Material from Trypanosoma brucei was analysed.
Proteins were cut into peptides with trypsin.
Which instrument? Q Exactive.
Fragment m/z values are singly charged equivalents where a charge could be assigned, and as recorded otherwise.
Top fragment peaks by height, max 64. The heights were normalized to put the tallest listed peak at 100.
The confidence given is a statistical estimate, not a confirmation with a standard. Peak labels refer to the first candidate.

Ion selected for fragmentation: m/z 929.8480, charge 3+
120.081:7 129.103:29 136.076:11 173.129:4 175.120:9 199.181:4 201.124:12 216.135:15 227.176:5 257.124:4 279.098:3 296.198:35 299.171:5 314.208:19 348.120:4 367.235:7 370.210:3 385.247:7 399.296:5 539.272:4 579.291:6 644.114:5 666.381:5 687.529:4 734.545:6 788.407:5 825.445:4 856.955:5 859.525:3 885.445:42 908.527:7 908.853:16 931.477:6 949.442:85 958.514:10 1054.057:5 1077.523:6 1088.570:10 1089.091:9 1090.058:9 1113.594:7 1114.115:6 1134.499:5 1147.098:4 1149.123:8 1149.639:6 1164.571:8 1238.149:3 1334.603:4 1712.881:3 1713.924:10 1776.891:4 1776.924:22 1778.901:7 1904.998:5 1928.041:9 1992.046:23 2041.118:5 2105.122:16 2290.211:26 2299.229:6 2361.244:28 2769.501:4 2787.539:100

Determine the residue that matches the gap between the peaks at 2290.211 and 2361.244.
Delta = 71.033; match: alanine (A) (residue mass 71.037).

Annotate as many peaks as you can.
175.120: y_1 +R; 579.291: y_5; 949.442: y_9; 539.272: y_10++ +K; 1164.571: y_11 +S; 1776.924: y_17; 1904.998: y_18 +K; 1992.046: y_19 +S; 2105.122: y_20 +L; 2290.211: y_22 +NA; 2361.244: y_23 +A; 825.445: y_24+++ +L; 201.124: b_2 +LS; 314.208: b_3 +L; 885.445: y_9-CH4SO; 1928.041: y_19-CH4SO; 296.198: b_3-H2O; 666.381: b_7-NH3; 173.129: a_2; 2787.539: p; 199.181: int(LL-CO); 216.135: int(SK); 227.176: int(LL); 257.124: int(ANA); 299.171: int(LAN); 370.210: int(LANA); 385.247: int(SLLA)

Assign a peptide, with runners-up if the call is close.
LSLLANALSKPTLTSLSKPTGDM(ox)VASR
Confidence in the match: secure